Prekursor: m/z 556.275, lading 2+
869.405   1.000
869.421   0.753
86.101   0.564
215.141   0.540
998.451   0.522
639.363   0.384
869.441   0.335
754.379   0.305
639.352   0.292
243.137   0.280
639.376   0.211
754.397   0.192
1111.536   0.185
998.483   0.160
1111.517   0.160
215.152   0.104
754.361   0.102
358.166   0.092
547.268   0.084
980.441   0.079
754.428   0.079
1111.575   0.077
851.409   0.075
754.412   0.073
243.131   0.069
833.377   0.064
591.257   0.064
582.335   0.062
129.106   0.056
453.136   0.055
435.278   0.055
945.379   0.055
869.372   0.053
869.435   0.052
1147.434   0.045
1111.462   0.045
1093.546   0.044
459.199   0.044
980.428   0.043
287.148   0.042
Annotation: y3 +RLF = 435.278 | y4 +F = 582.335 | y5 +G = 639.363 | y6 +D = 754.397 | y7 +D = 869.421 | y8 +E = 998.451 | b2 +LE = 243.131 | b3 +D = 358.166 | b7 = 833.377 | y7-H2O = 851.409 | y8-H2O = 980.441 | a2 = 215.141 | precursor-H2O++ = 547.268
Putative IDs:
- LEDDGFRLF - very strong, 99%
PTMs: none; Chemical formula: C51H74N12O16; Share of listed intensity explained: 40%; Bond coverage: 7 of 8; Protein match: Protein CUSTOS (CUSTOS, Q96C57); Location: 117-125; Measured neutral mass: 1110.535 Da

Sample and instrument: The biological source of the sample is Homo sapiens. The study asks whether the peptide-editing chaperone tapasin focuses the MHC class I peptide repertoire toward high-affinity ligands. MHC class I peptides were eluted from 721.220 cells engineered to express tapasin and one of three closely related allomorphs: HLA-B*44:02 (tapasin dependent), HLA-B*44:05 (tapasin independent) or HLA-B*44:05 W147A (tapasin dependent). The peptides of each line were fractionated into pools and analysed by mass spectrometry. Recorded for this sample: strain: LCL 721.220; material: B-lymphoblast cell line; genotype: HLA-B*44:05 with tapasin; extract: MHC class I immunoaffinity purified peptides, acid eluted; fraction: 2. Which protease was used? None; the peptides were measured undigested. The measurements were made on TripleTOF 5600.